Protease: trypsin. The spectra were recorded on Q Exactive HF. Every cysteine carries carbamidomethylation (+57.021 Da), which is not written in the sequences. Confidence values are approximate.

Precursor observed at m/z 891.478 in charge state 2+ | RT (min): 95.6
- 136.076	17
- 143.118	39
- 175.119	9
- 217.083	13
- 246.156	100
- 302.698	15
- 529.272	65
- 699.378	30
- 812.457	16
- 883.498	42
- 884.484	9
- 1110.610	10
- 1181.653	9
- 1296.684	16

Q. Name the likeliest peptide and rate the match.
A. GLDTVDANLALGLPADAR
Confidence in the match: probable
Close rivals: n/a

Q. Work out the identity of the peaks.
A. y1 +R at 175.119, y2 +A at 246.156, y5 +PAD at 529.272, y7 +GL at 699.378, y8 +L at 812.457, y9 +A at 883.498, y11 +NL at 1110.610, y12 +A at 1181.653, y13 +D at 1296.684, a2 at 143.118, int. DT at 217.083

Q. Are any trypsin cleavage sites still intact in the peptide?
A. The peptide contains none.